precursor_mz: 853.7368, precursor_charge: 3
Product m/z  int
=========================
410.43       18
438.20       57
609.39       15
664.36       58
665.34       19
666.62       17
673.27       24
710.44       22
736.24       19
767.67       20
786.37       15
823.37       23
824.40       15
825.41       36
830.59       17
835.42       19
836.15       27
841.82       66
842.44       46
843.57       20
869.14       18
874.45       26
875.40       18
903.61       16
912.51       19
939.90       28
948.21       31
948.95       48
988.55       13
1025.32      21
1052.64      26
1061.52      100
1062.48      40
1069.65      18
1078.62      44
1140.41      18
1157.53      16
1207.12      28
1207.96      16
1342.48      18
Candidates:
#1 RAPIPEPINTQDSDDSSSNMGTVK, probability 99%
Modifications: none
Elemental formula: C104H171N31O42S
Calculated monoisotopic mass: 2558.1919 Da
Mass error: -1.3 ppm
Backbone bonds with an ion: 13 of 23
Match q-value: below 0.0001
Observed mass: 2558.189 Da
Stretches of unproven order: R1-I4, P5-E6, P7-I8, T10-Q11, S18-M20, G21-V23
Peak identities: 438.20 is b4; 609.39 is b11^2+; 664.36 is b6; 665.34 is b6 isotope; 666.62 is b12^2+; 710.44 is b13^2+; 736.24 is y7 or y14^2+; 767.67 is b14^2+; 786.37 is y15^2+; 823.37 is y8; 824.40 is y8 isotope; 825.41 is b15^2+; 869.14 is b16^2+; 874.45 is b8; 875.40 is b8 isotope; 912.51 is b17^2+; 948.21 is y18^2+; 988.55 is b9; 1025.32 is y10; 1052.64 is y20-H2O^2+; 1061.52 is y20^2+; 1069.65 is b20-H2O^2+; 1078.62 is b20^2+; 1140.41 is y11; 1157.53 is b22^2+ or y22-H2O^2+; 1207.12 is b23^2+; 1342.48 is y13

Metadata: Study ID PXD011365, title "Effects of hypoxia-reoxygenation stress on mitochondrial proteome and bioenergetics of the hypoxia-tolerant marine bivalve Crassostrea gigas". Sample organism: Magallana gigas. Experimental condition: material: gill mitochondria; extract: phosphoprotein-enriched mitochondrial proteins. The protease here was trypsin. Fragment masses are of low resolution, good to about 0.5 m/z.